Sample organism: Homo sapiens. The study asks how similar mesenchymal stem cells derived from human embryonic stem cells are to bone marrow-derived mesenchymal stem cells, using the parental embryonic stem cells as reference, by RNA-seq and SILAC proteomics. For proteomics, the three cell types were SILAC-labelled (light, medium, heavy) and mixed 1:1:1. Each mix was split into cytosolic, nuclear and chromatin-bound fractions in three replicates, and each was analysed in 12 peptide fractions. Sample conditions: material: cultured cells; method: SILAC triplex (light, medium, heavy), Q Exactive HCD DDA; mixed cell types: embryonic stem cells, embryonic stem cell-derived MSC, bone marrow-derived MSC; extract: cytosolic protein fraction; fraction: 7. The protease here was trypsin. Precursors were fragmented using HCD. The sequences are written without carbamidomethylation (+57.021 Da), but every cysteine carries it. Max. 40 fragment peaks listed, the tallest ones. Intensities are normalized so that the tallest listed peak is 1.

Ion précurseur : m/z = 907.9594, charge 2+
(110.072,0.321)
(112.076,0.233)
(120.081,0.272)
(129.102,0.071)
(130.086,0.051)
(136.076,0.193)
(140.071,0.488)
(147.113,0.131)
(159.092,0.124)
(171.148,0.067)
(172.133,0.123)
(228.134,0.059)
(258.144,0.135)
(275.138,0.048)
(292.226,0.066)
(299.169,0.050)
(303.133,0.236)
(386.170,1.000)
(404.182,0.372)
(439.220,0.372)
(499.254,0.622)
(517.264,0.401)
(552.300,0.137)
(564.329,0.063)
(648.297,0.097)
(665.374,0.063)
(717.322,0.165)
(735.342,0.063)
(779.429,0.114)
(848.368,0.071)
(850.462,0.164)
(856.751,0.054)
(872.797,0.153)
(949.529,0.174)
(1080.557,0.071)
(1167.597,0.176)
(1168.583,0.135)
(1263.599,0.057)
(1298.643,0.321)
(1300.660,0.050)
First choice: [+42.0106]-PYTLMSMVANLLYEK [0.99]
Formula: C83H131N17O24S2
Intensity explained: 81%
Backbone bonds with an ion: 13 of 14
Taxon: Homo sapiens
Observed mass: 1813.904 Da
Order taken from the database: Y13-E14
Annotation: 386.170 b(3)-H2O, 499.254 b(4)-H2O, 140.071 b(1), 517.264 b(4), 404.182 b(3), 439.220 y(3), 1298.643 y(11), 303.133 b(2), 112.076 a(1), 136.076 Y immonium, 1167.597 y(10), 949.529 y(8), 717.322 b(6)-H2O, 850.462 y(7), 552.300 y(4), 258.144 y(2)-H2O, 147.113 y(1), 779.429 y(6), 648.297 b(5), 848.368 b(7)-H2O, 129.102 y(1)-H2O, 1080.557 y(9), 735.342 b(6), 665.374 y(5), 228.134 internal-NL, 1263.599 b(11), 130.086 y(1)-NH3, 299.169 internal-ANL, 275.138 a(2)